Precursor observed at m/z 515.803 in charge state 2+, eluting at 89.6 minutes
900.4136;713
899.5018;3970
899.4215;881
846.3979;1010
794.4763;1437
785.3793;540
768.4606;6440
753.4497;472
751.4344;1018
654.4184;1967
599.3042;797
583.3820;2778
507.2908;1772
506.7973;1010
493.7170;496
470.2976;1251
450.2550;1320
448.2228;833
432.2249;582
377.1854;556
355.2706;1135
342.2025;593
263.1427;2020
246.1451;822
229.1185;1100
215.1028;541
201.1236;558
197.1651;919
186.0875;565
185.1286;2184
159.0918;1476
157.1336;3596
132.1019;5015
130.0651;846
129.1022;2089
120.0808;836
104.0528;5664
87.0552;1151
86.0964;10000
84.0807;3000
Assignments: 132.1019 y1, 263.1427 y2, 377.1854 y3, 448.2228 y4, 355.2706 b3, 470.2976 b4, 583.3820 b5, 654.4184 b6, 768.4606 b7, 899.5018 b8, 450.2550 b8++, 751.4344 b7-NH3, 506.7973 parent-H2O++, 507.2908 parent-NH3++, 157.1336 IA-CO internal, 185.1286 IA internal, 186.0875 AN internal, 201.1236 LD-CO internal, 229.1185 LD internal, 342.2025 ILD internal, 84.0807 immonium K-NH3, 86.0964 immonium L/I, 87.0552 immonium N, 104.0528 immonium M
Candidate sequences:
#1 KILDIANML [high]
Modifications: none
Elemental formula: C46H83N11O13S
Intensity explained: 80%
Bond coverage: 6 of 8
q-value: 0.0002
Organism: Homo sapiens
Measured neutral mass: 1029.591 Da
Stretches of unproven order: K1-L3

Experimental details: Species sampled: Homo sapiens. Sample conditions: run type: fraction series; strain: SK-N-MC expressing HLA-A*02:01; material: cells; health: Ewing sarcoma; treatment: interferon gamma; dose: 100 IU/mL; time: 24 h; extract: HLA class I peptides (bb7.2 immunoprecipitation); fraction: 5. The workflow contained no protease digestion step. MS/MS on Orbitrap Fusion, fragmentation by HCD.